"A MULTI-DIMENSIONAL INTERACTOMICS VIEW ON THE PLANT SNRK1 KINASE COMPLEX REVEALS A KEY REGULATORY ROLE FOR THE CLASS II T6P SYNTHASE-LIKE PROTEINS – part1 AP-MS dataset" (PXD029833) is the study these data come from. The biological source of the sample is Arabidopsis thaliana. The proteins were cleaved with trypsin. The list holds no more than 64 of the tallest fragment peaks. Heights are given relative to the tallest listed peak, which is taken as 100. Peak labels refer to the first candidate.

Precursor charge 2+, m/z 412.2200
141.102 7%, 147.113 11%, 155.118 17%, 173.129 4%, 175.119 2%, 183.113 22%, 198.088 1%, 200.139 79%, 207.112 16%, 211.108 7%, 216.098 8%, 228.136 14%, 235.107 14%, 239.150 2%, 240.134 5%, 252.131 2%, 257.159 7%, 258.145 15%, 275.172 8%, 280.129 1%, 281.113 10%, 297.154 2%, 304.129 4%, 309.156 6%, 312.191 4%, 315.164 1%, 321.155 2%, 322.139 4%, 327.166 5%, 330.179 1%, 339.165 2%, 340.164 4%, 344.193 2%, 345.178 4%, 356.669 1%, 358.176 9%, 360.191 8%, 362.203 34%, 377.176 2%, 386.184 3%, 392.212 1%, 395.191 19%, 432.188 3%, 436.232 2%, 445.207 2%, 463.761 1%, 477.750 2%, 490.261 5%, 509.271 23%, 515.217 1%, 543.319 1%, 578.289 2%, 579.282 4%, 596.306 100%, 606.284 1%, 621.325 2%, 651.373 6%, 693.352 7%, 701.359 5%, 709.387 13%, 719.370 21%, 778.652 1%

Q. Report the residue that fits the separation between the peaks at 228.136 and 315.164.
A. gap=87.028; residue=serine (S); residue mass=87.032

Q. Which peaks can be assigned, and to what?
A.
y1	147.113
int. SQ-H2O	198.088
a2	200.139
int. SF-CO	207.112
b2-NH3	211.108
int. SQ	216.098
b2	228.136
int. SF	235.107
y2-H2O	257.159
y2-NH3	258.145
y2	275.172
b3-H2O	297.154
int. SFS-H2O	304.129
b3	315.164
int. SFS	322.139
y3-H2O	344.193
y3-NH3	345.178
y3	362.203
b4-NH3	445.207
y4	509.271
y5-H2O	578.289
y5-NH3	579.282
y5	596.306
y6	709.387

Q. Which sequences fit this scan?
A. NLSFSQK - 99%

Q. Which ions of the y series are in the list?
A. y1, y2, y3, y4, y5 and y6.